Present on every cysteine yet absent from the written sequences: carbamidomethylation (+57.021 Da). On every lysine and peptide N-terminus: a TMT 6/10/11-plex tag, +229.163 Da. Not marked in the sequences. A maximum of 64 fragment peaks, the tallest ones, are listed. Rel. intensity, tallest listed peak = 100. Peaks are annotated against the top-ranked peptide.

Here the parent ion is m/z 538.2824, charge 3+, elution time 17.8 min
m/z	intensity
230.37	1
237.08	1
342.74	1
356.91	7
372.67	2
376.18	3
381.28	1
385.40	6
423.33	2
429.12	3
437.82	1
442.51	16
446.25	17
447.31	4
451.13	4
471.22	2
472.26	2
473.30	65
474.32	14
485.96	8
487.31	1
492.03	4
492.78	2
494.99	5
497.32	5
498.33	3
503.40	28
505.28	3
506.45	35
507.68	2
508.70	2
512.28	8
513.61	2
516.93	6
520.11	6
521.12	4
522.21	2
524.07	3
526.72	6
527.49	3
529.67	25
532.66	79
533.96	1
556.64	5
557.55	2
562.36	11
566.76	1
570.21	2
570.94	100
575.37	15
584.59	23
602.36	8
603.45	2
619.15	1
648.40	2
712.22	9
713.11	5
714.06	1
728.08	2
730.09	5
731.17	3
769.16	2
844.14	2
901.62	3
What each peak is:
473.30	y2 +PK
602.36	y3 +E
901.62	y6 +GNQ
584.59	y8(2+) +EH
446.25	b2 +TD
712.22	b4 +EH
385.40	b5(2+) +G
506.45	b7(2+) +NQ
570.94	b8(2+) +E
442.51	b6(2+) or y6-18(2+)
575.37	b3 or y8-18(2+)
532.66	parent-18(3+)
447.31	b2 M+1
474.32	y2 M+1
603.45	y3 M+1
713.11	b4 M+1
Possible peptides:
  TDEHGNQEPK (prob. 99%)
Mods: only the fixed ones; Theoretical neutral mass: 1611.8258 Da; Error: -0.3 ppm; Backbone bonds with an ion: 5 of 9; Protein: Zinc finger protein 281 (Znf281, Q99LI5); Residues: 202-211; Taxon: Mus musculus; Measured neutral mass: 1611.825 Da; Residues whose order the peaks leave open: T1-D2, E3-H4, N6-Q7, P9-K10

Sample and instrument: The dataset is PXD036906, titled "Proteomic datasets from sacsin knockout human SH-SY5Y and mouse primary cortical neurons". The sample was prepared from Mus musculus. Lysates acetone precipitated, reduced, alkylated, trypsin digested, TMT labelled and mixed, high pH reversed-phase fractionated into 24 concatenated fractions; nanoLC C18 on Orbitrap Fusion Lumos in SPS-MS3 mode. Digestion protease: trypsin. Peptides were fragmented with CID. Fragments were measured at unit resolution, so match them within 0.5 m/z.